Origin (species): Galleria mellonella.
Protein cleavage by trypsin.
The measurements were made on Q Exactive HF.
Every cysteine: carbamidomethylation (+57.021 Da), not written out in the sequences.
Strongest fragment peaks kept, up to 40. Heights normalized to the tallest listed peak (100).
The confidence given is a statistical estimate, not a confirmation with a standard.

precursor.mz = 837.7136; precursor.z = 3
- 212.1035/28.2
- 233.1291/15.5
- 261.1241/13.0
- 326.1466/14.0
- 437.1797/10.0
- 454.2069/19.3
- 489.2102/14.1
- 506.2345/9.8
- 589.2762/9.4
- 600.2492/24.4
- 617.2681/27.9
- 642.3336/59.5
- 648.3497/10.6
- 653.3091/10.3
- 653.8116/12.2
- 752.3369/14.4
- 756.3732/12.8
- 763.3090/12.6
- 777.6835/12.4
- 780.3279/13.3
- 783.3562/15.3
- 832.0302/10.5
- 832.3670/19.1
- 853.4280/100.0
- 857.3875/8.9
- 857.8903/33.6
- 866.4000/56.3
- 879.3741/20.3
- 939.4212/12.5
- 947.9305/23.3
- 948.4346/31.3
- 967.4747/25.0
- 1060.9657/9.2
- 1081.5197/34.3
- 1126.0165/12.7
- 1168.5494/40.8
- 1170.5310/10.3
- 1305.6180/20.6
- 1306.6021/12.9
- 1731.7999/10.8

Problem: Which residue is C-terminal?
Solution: Arginine, i.e. R.

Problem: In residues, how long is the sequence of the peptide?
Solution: A total of 21 residues.

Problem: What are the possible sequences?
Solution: YPNNQYPNSQHSNNPNPNQQR
Match confidence: 99%

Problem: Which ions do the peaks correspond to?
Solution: y7 at 853.43; y5 at 642.33; y15^2+ at 866.40; y10 at 1168.55; y9 at 1081.52; y15-17^2+ at 857.89; y16^2+ isotope at 948.43; int(PN) at 212.10; b5 at 617.27; y8 at 967.47; b5-17 at 600.25; y16^2+ at 947.93; y11 at 1305.62; int(PNNQ) at 454.21; p-17^3+ isotope at 832.37; a2 at 233.13; y20^3+ at 783.36; y13-17^2+ at 752.34; b4 at 489.21; int(PNN) at 326.15; b6 at 780.33; b2 at 261.12; y6 at 756.37; y19^2+ at 1126.02; b6-17 at 763.31; y16-17^2+ at 939.42; y11^2+ isotope at 653.81; y15 at 1731.80; p-17^3+ at 832.03; y11^2+ at 653.31; a5 at 589.28; y15-18^2+ at 857.39